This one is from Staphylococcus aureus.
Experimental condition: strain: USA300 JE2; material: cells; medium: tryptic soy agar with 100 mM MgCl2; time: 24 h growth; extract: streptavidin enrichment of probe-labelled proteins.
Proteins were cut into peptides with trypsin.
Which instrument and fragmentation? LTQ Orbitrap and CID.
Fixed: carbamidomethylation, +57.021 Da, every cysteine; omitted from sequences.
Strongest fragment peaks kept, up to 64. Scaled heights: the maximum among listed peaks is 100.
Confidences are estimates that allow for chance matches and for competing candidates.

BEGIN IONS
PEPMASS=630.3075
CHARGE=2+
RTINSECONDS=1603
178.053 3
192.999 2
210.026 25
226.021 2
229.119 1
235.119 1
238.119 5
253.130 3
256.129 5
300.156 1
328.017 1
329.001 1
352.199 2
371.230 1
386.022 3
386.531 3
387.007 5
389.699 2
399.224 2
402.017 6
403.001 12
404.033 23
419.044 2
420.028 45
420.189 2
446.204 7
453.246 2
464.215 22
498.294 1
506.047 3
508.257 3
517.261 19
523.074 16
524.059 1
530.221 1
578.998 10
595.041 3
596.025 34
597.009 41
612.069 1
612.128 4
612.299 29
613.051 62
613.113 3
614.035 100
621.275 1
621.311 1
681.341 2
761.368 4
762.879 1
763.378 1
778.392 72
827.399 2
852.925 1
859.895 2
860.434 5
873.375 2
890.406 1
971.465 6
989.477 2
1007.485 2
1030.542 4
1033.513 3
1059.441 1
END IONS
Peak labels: 778.39: y7, 464.22: b5-H2O, 517.26: y10(2+), 238.12: internal PGT-H2O, 256.13: internal PGT, 253.13: y2, 508.26: y10-H2O(2+), 1033.51: y10, 1007.49: b10, 989.48: b10-H2O, 352.20: y3, 389.70: y7(2+), 453.25: y4, 681.34: y6, 235.12: y2-H2O, 890.41: b9-H2O
Sequence: EPPGTPPMTVPH
Probability correct: 99%
Also possible: n/a
Mods: none
Mass error: -0.9 ppm
Share of listed intensity explained: 23%
Bond coverage: 6 of 11
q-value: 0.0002
Protein match: Probable malate:quinone oxidoreductase 2 (mqo2, P65424)
Organism: Staphylococcus aureus
Precursor neutral mass: 1258.600 Da
Peptide ends: one end was not made by the enzyme